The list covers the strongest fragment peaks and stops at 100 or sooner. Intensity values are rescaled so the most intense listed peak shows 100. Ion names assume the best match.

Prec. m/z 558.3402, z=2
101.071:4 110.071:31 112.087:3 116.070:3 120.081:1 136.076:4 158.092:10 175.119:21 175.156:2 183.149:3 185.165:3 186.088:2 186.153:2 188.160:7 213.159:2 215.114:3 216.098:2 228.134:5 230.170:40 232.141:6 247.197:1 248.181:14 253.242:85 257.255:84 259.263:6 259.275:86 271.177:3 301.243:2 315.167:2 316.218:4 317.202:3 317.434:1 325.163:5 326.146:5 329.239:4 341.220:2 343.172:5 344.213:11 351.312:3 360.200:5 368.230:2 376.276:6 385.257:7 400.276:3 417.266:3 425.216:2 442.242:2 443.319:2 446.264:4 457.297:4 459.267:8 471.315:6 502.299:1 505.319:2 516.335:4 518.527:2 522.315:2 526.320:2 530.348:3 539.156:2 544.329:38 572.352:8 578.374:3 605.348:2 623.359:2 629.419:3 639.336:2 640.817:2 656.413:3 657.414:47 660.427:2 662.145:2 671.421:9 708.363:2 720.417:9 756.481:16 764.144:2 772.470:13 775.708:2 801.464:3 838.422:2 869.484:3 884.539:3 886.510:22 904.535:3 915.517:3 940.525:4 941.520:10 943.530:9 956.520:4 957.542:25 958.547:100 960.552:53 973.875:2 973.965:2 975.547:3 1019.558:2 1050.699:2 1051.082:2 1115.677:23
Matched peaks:
m/z 175.119: y1 +R
m/z 232.141: y2 +G
m/z 360.200: y3 +Q
m/z 459.267: y4 +V
m/z 572.352: y5 +I
m/z 671.421: y6 +V
m/z 772.470: y7 +T
m/z 344.213: b1 +[TMT6plex]-N
m/z 544.329: b3 +TV
m/z 657.414: b4 +I
m/z 756.481: b5 +V
m/z 884.539: b6 +Q
m/z 158.092: y1-NH3
m/z 215.114: y2-NH3
m/z 343.172: y3-NH3
m/z 442.242: y4-NH3
m/z 526.320: b3-H2O
m/z 316.218: a1
m/z 417.266: a2
m/z 516.335: a3
m/z 629.419: a4
m/z 1115.677: parent
m/z 341.220: internal IVQ
m/z 101.071: immonium Q
m/z 112.087: immonium R-NH3
m/z 230.170: whole tag
Possible identities: {"[TMT6plex]-NTVIVQGR": "firm"}
Elemental formula: C45[13C]4H87N14[15N]O14
Monoisotopic mass: 1114.6661 Da
Error: -0.3 ppm
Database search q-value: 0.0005
Precursor neutral mass: 1114.666 Da
Order not fixed by the main ion series: none

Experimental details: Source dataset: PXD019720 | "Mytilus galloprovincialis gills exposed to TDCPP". Sample: Mytilus galloprovincialis. Protease: trypsin. Measured on LTQ Orbitrap Elite.